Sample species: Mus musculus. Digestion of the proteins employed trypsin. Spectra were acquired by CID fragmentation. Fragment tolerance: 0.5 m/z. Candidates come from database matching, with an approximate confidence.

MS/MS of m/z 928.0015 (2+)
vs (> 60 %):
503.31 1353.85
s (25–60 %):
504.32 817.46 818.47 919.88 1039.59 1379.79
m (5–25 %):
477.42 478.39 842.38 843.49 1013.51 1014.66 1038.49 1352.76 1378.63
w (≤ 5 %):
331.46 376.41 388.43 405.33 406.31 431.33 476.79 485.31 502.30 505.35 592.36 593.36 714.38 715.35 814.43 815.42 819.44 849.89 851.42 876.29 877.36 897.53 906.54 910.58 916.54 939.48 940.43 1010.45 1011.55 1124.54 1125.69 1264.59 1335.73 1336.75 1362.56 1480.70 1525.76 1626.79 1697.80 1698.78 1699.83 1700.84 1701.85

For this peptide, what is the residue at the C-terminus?
K, that is, lysine.

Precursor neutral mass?
The m/z less the proton mass (1.00728), all multiplied by 2, is 1853.988 Da.

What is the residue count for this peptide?
Peptide length = 13 residues.

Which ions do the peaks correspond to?
  376.41 y1 +K(+229.16)
  477.42 y2 +T
  592.36 y3 +D
  817.46 y5 +PQ
  1013.51 y7 +PV
  1352.76 y10 +PNQ
  388.43 b2 +(+229.16)-TG
  503.31 b3 +D
  714.38 b5 +PN
  842.38 b6 +Q
  939.48 b7 +P
  1038.49 b8 +V
  1378.63 b11 +PQD
  1124.54 y8-17
  1335.73 y10-17
  814.43 a6
  919.88 prec-17^2
  478.39 y2 13C
  504.32 b3 13C
  593.36 y3 13C

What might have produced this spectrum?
{"(+229.16)-TGDPNQPVPQDTK(+229.16)": "firm, 99%"}

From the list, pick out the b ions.
b2, b3, b5, b6, b7, b8 and b11.